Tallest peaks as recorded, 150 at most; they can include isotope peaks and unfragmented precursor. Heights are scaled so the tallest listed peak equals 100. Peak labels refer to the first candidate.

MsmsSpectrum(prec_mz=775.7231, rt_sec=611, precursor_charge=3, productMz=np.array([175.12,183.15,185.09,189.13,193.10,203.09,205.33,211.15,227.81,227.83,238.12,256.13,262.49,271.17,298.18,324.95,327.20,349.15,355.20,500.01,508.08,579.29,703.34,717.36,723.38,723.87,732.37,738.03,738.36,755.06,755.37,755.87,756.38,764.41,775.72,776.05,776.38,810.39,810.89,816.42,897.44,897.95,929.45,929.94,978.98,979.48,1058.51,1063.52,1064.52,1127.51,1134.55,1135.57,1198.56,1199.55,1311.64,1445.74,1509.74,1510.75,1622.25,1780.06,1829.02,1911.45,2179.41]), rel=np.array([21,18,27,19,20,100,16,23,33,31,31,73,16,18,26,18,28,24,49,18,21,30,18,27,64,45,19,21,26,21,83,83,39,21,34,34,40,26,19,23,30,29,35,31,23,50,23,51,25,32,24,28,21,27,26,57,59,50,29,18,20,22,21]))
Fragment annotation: y13++ at 755.37, y13++ M+1 at 755.87, internal-PSA at 256.13, y13-CH4SO++ at 723.38, y13 at 1509.74, y13-CH4SO at 1445.74, y9-CH4SO at 1063.52, y17++ M+1 at 979.48, y13 M+1 at 1510.75, internal-PSAV at 355.20, y13-CH4SO++ M+1 at 723.87, prec+++ M+2 at 776.38, y13++ M+2 at 756.38, y16++ at 929.45, prec+++ at 775.72, prec+++ M+1 at 776.05, y9 at 1127.51, internal-PSA-H2O at 238.12, y16++ M+1 at 929.94, y4 at 579.29, b3 at 298.18, y14-H2O++ at 810.39, y11 at 1311.64, y9-CH4SO M+1 at 1064.52, internal-GYQ at 349.15, y10-CH4SO at 1134.55, y17++ at 978.98, b8 at 816.42, b2 at 211.15, y10 at 1198.56, y6 at 764.41, y1 at 175.12, y14-H2O++ M+1 at 810.89, a2 at 183.15
Candidate sequences: {"IPSAVGYQPTLASEM(ox)GKFQER": "almost certain"}
Mods: oxidation on M15
Chemical formula: C102H161N27O33S
Theoretical neutral mass: 2324.1471 Da
Backbone bonds with an ion: 11 of 20
Protein match: ATP synthase subunit beta (atpD, Q0PC30)
Location: 265-285
Species: Campylobacter jejuni
Neutral mass: 2324.147 Da
Order taken from the database: I1-P2, G6-Q8, P9-T10, S13-M15, G16-K17, F18-E20

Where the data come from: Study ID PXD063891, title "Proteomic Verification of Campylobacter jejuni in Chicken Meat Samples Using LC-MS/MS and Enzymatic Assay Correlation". Sample organism: Campylobacter jejuni. Bacterial colonies isolated from retail chicken meat, screened with a chromogenic hippuricase assay for Campylobacter jejuni, were analysed by shotgun proteomics to verify species identity. Isolates with both positive and negative enzymatic results were included. Experimental condition: material: bacterial colonies isolated from retail chicken meat; medium: selective agar, microaerobic, 37 °C; extract: whole-cell lysate, in-gel trypsin digest. The protein sample was treated with trypsin for digestion. Measurements were performed with Orbitrap Exploris 240 as the instrument.